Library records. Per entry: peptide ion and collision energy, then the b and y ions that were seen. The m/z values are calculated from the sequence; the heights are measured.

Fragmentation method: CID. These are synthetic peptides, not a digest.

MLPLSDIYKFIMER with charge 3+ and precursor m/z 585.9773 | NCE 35
175.119/1 <y1>;
218.105/11 <y3++>;
245.132/76 <b2>;
274.647/1 <y4++>;
304.162/1 <y2>;
342.185/2 <b3>;
348.181/1 <y5++>;
412.228/1 <y6++>;
435.202/5 <y3>;
455.269/3 <b4>;
531.289/1 <b9++>;
542.301/5 <b5>;
548.286/4 <y4>;
550.302/5 <y8++>;
604.823/2 <b10++>;
607.816/3 <y9++>;
651.332/13 <y10++>;
657.328/1 <b6>;
661.365/4 <b11++>;
695.354/4 <y5>;
707.874/11 <y11++>;
726.885/1 <b12++>;
756.400/999 <y12++>;
770.412/1 <b7>;
791.406/1 <b13++>;
812.942/24 <y13++>;
823.449/1 <y6>;
933.475/1 <b8>;
986.513/1 <y7>;
1061.570/1 <b9>;
1099.597/1 <y8>;
1208.638/1 <b10>;
1214.624/1 <y9>;
1321.722/1 <b11>

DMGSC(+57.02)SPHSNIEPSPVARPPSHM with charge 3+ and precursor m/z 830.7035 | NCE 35
247.075/55 <b2>;
284.631/5 <y5++>;
287.117/31 <y2>;
304.096/20 <b3>;
362.682/12 <y6++>;
374.149/9 <y3>;
391.128/40 <b4>;
398.200/35 <y7++>;
471.202/69 <y4>;
480.171/5 <b9++>;
496.261/999 <y9++>;
537.192/27 <b10++>;
539.777/101 <y10++>;
551.159/27 <b5>;
568.255/310 <y5>;
588.303/540 <y11++>;
593.734/41 <b11++>;
638.191/51 <b6>;
658.256/140 <b12++>;
706.782/91 <b13++>;
709.366/104 <y13++>;
724.356/157 <y6>;
735.244/29 <b7>;
750.298/160 <b14++>;
766.388/137 <y14++>;
795.393/266 <y7>;
798.825/443 <b15++>;
809.904/130 <y15++>;
848.359/14 <b16++>;
872.303/77 <b8>;
878.433/79 <y16++>;
883.877/18 <b17++>;
894.461/75 <y8>;
926.960/297 <y17++>;
959.335/39 <b9>;
961.928/273 <b18++>;
970.476/218 <y18++>;
991.514/477 <y9>;
1010.454/122 <b19++>;
1050.491/187 <y19++>;
1073.378/51 <b10>;
1078.546/106 <y10>;
1094.007/60 <y20++>;
1102.497/86 <b21++>;
1122.518/270 <y21++>;
1171.026/31 <b22++>;
1175.599/433 <y11>;
1186.462/117 <b11>;
1304.642/28 <y12>;
1315.504/613 <b12>;
1412.557/2 <b13>;
1417.726/12 <y13>;
1499.589/83 <b14>;
1695.710/1 <b16>

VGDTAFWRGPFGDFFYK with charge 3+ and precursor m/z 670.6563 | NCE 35
229.126/3 <y3++>;
272.124/57 <b3>;
310.176/4 <y2>;
360.174/1 <y5++>;
373.172/46 <b4>;
444.209/106 <b5>;
457.245/7 <y3>;
462.219/3 <y7++>;
467.233/29 <b8++>;
495.743/8 <b9++>;
510.745/31 <y8++>;
539.256/30 <y9++>;
544.270/10 <b10++>;
591.277/51 <b6>;
604.313/45 <y4>;
617.306/141 <y10++>;
617.804/141 <b11++>;
703.828/15 <b13++>;
710.346/384 <y11++>;
719.340/8 <y5>;
776.361/31 <y6>;
777.357/45 <b7>;
777.362/45 <b14++>;
783.880/999 <y12++>;
819.399/502 <y13++>;
850.896/8 <b15++>;
869.922/284 <y14++>;
923.430/17 <y7>;
927.436/465 <y15++>;
932.428/12 <b16++>;
933.458/25 <b8>;
955.947/529 <y16++>;
990.479/14 <b9>;
1020.483/12 <y8>;
1077.504/43 <y9>;
1234.600/2 <b11>;
1291.622/1 <b12>;
1406.649/1 <b13>

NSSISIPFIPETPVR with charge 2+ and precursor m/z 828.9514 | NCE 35
274.187/61 <y2>;
289.114/2 <b3>;
371.240/23 <y3>;
402.198/17 <b4>;
472.288/33 <y4>;
479.771/4 <y8++>;
489.230/17 <b5>;
528.298/13 <y9++>;
601.330/40 <y5>;
602.314/93 <b6>;
628.356/6 <y11++>;
684.898/53 <y12++>;
698.383/434 <y6>;
699.367/193 <b7>;
728.414/12 <y13++>;
811.467/162 <y7>;
846.436/19 <b8>;
958.536/26 <y8>;
959.520/183 <b9>;
1055.588/999 <y9>;
1056.572/389 <b10>;
1168.672/48 <y10>;
1185.615/37 <b11>;
1255.704/73 <y11>;
1286.663/33 <b12>;
1368.789/19 <y12>;
1383.715/4 <b13>;
1455.821/3 <y13>;
1482.784/10 <b14>;
1542.853/1 <y14>